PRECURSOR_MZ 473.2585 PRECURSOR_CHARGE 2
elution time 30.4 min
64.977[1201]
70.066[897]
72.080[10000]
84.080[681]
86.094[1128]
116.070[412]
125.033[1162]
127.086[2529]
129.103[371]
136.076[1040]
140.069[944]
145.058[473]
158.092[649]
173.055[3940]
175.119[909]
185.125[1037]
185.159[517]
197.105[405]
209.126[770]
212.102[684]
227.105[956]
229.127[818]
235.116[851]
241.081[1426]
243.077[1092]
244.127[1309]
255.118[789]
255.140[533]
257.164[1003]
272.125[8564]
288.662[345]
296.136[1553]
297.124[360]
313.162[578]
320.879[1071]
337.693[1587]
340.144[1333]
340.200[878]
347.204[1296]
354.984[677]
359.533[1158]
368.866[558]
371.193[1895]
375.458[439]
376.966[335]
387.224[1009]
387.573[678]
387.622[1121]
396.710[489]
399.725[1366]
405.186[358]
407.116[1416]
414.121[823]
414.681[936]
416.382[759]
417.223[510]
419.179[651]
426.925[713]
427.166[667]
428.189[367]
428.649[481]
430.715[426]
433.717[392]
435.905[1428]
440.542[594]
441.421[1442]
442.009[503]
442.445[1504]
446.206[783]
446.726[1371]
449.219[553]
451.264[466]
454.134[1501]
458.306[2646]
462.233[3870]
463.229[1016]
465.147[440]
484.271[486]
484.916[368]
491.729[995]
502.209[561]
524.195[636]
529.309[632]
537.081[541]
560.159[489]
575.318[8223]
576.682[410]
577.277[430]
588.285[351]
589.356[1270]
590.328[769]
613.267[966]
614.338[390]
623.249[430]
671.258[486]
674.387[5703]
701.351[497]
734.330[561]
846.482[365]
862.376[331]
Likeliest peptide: DGVVIDTAR
Confidence: 90%
Runners-up: none
Mods: none
Monoisotopic mass: 944.4927 Da
Cleavages seen: 6 of 8
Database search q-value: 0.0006
Taxon: Haloferax mediterranei
Measured neutral mass: 944.502 Da
Residues the ladder does not order: D1-G2, T7-A8
Marked peaks:
mz,ion
175.12,y(1)
347.20,y(3)
462.23,y(4)
575.32,y(5)
674.39,y(6)
337.69,y(6)++
387.22,y(7)++
173.06,b(2)
272.13,b(3)
371.19,b(4)
484.27,b(5)
158.09,y(1)-NH3
229.13,y(2)-NH3
244.13,a(3)
72.08,imm V
86.09,imm L/I

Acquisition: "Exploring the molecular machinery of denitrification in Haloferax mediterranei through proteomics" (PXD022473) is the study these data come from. Organism of origin: Haloferax mediterranei ATCC 33500. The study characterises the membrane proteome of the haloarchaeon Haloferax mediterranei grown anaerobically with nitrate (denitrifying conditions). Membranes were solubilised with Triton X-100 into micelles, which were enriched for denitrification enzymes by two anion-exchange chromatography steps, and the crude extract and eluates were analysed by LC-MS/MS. Sample conditions: strain: R-4 (ATCC 33500); material: membrane fraction (detergent micelles); genotype: wild type; treatment: anaerobic with 50 mM nitrate (denitrifying); time: 6 days anaerobic incubation; medium: 20% salt water with 0.5% yeast extract; extract: Triton X-100 solubilised membrane proteins; method: reversed-phase peptide LC, positive ESI QTOF, Auto MS/MS. Digested with trypsin. Fragmentation was done with CID.